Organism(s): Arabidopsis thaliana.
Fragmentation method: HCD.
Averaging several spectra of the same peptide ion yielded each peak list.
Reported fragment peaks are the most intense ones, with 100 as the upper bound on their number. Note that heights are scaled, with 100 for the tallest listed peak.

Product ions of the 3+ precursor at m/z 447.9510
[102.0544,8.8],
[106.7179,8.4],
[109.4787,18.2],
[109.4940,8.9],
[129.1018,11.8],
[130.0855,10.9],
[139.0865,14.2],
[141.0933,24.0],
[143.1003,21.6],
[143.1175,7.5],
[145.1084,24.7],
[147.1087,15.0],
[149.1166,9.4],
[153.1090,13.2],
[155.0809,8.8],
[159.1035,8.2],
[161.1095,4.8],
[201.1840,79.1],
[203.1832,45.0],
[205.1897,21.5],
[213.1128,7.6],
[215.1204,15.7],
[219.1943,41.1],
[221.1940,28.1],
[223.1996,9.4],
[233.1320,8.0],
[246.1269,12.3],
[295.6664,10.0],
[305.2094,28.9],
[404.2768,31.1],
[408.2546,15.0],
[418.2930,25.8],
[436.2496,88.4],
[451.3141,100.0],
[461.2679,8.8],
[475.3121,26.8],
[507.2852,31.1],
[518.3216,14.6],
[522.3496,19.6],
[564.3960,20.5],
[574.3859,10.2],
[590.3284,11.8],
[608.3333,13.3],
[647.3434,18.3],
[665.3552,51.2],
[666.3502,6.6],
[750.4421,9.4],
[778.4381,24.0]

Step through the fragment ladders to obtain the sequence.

For precursor m/z 447.9510 and charge 3+: neutral mass 1340.831 Da.

b series (read from the N-terminus; start 1.007, a proton):
b1 436.2496: +435.2423 = M with the terminal +304.21
b2 507.2852: +71.0356 = A
b3 608.3333: +101.0481 = T
b4 665.3552: +57.0219 = G
b5 778.4381: +113.0829 = L/I
From the final b ion to the full peptide (MH+, water subtracted): 545.39 = a gap, perhaps K(+304.21) + L/I

These steps get as far as [+304.2054]-MATGL[545.39], leaving the gaps open. L stands for leucine or isoleucine, which have the same mass.

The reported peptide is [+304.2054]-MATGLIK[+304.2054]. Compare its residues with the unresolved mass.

545.39 Da is IK[+304.2054], whose residues add up to 545.384.
The peptide's calculated mass is 1340.831 Da.

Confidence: confident, 99%
Fragment annotation:
y(1): 451.3141
y(2): 564.3960
b(1): 436.2496
b(2): 507.2852
b(3): 608.3333
b(4): 665.3552
b(5): 778.4381
b(3)-H2O: 590.3284
b(4)-H2O: 647.3434
a(1): 408.2546
a(5): 750.4421
whole tag: 305.2094
b(4) isotope: 666.3502